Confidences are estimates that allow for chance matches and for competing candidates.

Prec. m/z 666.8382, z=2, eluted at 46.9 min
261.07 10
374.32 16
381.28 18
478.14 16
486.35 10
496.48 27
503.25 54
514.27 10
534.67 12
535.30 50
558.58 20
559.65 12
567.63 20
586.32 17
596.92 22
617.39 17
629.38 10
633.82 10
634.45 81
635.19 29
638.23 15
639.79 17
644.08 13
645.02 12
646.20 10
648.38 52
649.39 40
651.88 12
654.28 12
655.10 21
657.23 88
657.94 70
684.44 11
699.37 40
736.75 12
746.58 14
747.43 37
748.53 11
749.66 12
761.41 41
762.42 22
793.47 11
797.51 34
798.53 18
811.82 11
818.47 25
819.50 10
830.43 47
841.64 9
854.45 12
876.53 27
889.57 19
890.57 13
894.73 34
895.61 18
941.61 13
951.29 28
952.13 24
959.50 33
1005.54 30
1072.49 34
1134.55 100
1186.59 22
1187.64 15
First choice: VVEEELMELNK 0.99
Chemical formula: C57H97N13O21S
Monoisotopic mass: 1331.6643 Da
Precursor mass error: -1.8 ppm
Share of listed intensity explained: 41%
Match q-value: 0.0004
Precursor neutral mass: 1331.662 Da
Order not fixed by the main ion series: none
Annotated peaks: 1134.55 y9, 634.45 y5, 657.94 precursor-H2O(2+), 503.25 y4 or y8(2+), 830.43 b7, 699.37 b6, 747.43 y6, 1072.49 b9, 959.50 b8, 1005.54 y8, 876.53 y7, 1186.59 b10, 617.39 y10(2+) or y5-NH3, 586.32 b5, 374.32 y3, 1187.64 b10 iso1, 748.53 y6 iso1, 261.07 y2

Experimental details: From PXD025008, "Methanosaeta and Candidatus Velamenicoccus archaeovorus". Recorded for this sample: run type: fraction series; organism: Methanosaeta and Candidatus Velamenicoccus archaeovorus (enrichment culture); material: cells; medium: methanogenic medium with limonene as carbon source; fraction: gel slice 10. Proteolytic enzyme: trypsin. The measurements used LTQ Orbitrap Velos as the mass spectrometer and CID for fragmentation. Fragment tolerance: 0.5 m/z.